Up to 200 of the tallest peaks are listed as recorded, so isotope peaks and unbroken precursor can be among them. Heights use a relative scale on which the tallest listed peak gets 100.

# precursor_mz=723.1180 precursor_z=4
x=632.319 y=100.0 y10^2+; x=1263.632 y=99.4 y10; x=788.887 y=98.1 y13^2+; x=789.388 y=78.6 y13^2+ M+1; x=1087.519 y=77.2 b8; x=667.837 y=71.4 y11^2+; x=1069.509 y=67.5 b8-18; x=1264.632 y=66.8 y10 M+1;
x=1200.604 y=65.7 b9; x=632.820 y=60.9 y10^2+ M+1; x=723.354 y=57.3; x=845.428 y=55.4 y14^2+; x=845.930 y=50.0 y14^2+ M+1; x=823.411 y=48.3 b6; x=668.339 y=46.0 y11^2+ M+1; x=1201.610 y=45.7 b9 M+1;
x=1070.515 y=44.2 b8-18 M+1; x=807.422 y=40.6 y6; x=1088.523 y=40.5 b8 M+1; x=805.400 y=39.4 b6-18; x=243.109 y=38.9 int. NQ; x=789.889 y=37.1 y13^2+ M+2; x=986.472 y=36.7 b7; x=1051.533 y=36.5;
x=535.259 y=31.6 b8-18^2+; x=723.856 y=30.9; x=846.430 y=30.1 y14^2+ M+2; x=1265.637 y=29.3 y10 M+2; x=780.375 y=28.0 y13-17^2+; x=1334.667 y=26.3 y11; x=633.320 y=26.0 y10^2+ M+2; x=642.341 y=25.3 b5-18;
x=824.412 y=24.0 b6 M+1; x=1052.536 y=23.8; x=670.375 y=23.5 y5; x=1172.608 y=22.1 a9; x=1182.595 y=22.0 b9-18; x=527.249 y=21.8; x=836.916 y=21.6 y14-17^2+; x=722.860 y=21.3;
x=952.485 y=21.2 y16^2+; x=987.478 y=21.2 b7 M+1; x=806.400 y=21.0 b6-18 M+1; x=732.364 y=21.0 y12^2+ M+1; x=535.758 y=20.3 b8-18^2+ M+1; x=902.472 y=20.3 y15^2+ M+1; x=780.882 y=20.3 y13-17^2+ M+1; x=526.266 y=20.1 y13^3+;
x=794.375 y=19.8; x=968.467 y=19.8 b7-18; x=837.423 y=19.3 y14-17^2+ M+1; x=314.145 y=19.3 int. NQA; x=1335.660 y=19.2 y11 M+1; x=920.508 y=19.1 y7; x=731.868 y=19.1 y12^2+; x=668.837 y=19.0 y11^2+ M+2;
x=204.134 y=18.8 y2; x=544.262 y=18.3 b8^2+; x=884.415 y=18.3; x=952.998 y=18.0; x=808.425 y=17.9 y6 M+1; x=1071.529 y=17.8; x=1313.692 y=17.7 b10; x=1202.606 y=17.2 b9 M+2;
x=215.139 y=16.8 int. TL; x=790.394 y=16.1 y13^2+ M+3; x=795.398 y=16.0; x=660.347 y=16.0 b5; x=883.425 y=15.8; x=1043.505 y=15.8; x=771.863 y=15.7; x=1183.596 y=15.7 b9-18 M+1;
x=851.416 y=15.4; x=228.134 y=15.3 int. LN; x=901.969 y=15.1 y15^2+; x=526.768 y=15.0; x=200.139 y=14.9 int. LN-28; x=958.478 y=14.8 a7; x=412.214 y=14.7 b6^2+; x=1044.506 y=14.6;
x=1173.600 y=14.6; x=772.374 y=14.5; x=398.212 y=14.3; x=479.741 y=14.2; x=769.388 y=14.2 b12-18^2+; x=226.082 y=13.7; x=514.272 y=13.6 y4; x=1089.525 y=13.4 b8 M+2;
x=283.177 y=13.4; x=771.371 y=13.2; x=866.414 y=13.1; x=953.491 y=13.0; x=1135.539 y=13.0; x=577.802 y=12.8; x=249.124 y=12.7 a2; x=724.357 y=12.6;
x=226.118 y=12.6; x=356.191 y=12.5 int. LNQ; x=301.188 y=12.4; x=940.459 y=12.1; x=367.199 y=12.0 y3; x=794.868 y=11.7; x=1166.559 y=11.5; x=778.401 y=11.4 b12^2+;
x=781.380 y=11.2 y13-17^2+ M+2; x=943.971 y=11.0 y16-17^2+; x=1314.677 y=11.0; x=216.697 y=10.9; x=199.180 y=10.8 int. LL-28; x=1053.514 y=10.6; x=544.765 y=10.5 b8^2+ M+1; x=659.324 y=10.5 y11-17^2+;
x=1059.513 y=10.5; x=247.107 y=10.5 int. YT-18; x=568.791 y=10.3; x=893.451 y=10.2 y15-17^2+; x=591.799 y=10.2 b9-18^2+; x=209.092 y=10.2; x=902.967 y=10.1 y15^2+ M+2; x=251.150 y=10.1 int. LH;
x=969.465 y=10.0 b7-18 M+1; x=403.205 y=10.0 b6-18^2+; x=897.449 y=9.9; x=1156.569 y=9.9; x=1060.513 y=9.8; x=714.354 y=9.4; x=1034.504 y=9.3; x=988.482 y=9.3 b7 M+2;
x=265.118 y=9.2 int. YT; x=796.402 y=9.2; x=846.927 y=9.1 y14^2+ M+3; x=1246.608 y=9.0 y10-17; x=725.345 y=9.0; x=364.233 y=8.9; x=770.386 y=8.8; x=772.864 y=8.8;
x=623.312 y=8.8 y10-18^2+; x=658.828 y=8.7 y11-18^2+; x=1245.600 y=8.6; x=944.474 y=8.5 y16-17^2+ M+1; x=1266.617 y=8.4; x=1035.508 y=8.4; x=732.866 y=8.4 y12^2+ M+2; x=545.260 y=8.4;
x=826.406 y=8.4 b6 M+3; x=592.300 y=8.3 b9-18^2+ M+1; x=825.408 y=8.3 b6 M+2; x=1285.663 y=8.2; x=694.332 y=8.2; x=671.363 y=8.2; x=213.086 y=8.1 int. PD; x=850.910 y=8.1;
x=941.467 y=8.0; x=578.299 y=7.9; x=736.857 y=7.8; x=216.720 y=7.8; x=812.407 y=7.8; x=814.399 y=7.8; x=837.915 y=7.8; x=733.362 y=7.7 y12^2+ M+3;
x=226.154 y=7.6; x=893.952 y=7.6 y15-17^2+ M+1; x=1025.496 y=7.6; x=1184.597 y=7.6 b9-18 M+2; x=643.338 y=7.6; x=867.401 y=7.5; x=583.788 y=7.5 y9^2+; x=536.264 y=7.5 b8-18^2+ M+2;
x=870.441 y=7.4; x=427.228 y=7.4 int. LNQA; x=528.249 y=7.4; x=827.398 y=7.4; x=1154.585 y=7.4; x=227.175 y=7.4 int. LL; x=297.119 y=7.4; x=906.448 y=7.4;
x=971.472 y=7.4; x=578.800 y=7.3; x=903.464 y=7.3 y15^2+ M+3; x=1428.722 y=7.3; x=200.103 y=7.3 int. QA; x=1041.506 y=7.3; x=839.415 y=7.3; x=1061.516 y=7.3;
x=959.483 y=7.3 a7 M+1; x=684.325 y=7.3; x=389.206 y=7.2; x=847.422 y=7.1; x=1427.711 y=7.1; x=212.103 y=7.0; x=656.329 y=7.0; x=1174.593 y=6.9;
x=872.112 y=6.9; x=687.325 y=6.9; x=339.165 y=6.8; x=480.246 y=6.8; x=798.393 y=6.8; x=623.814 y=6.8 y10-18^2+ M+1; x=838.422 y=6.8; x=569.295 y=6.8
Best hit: EFVRQYYTLLNQAPDMLHRFYGK (almost certain, 99%)
Molecular formula: C134H197N35O35S; Calculated monoisotopic mass: 2888.4432 Da; Precursor error: -0.1 ppm; Intensity explained: 70%; Species: Mus musculus

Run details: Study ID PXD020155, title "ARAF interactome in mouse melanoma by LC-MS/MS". The sample was taken from Mus musculus. Sample details: strain: NRAS-mutated mouse melanoma cells; material: cultured melanoma cells; medium: HAM F-12 with 10% fetal bovine serum; extract: anti-ARAF immunoprecipitation, on-bead tryptic digest. The digesting enzyme was trypsin. Spectra were recorded on Q Exactive HF-X using HCD fragmentation.